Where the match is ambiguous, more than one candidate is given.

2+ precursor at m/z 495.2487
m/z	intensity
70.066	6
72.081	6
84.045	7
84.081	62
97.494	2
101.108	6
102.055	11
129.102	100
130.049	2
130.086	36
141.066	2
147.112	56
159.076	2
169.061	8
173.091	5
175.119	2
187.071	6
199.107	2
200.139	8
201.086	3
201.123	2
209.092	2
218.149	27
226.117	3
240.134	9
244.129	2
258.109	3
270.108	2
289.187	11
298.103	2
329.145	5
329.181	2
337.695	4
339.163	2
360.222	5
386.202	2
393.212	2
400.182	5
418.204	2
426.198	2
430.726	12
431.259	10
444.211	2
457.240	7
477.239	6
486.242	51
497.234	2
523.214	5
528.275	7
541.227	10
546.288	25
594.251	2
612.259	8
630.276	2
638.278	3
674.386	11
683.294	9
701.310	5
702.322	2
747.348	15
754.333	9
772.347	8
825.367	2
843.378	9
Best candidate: EGEKDAAAAK
Reliability: almost certain
Modifications: none; Precursor mass error: +0.3 ppm; Intensity explained: 85%; Bonds covered: 9 of 9; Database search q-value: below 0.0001; Source protein: Brain abundant membrane attached signal protein 1 (BASP1, H9ERL9); Location: 70-79; Protein's organism: Macaca mulatta; Neutral mass: 988.483 Da
Identified fragments:
70.066	6	n/a
72.081	6	n/a
84.045	7	immonium E-H2O
84.081	62	immonium K-NH3
97.494	2	n/a
101.108	6	immonium K
102.055	11	a1
129.102	100	y1-H2O
130.049	2	n/a
130.086	36	y1-NH3
141.066	2	n/a
147.112	56	y1
159.076	2	a2
169.061	8	b2-H2O
173.091	5	n/a
175.119	2	n/a
187.071	6	b2
199.107	2	n/a
200.139	8	y2-H2O
201.086	3	n/a
201.123	2	y2-NH3
209.092	2	n/a
218.149	27	y2
226.117	3	n/a
240.134	9	n/a
244.129	2	internal-KD
258.109	3	internal-DAA
270.108	2	n/a
289.187	11	y3
298.103	2	b3-H2O
329.145	5	internal-DAAA
329.181	2	y7-NH3++
337.695	4	y7++
339.163	2	n/a
360.222	5	y4
386.202	2	internal-KDAA
393.212	2	y8-H2O++
400.182	5	n/a
418.204	2	n/a
426.198	2	b4-H2O
430.726	12	y9++
431.259	10	y5
444.211	2	b4
457.240	7	n/a
477.239	6	n/a
486.242	51	precursor-H2O++
497.234	2	n/a
523.214	5	n/a
528.275	7	y6-H2O
541.227	10	b5-H2O
546.288	25	y6
594.251	2	n/a
612.259	8	b6-H2O
630.276	2	b6
638.278	3	n/a
674.386	11	y7
683.294	9	b7-H2O
701.310	5	b7
702.322	2	n/a
747.348	15	n/a
754.333	9	b8-H2O
772.347	8	b8
825.367	2	b9-H2O
843.378	9	b9

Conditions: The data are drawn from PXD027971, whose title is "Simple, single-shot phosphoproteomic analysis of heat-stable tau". The study's record names Macaca mulatta and Rattus norvegicus. Sample conditions: material: dorsolateral prefrontal cortex; time: 25.3 years of age; age group: aged; extract: heat-stable fraction, total lysate (unenriched). Enzymatic digestion was performed using trypsin. Analysis was carried out on Q Exactive.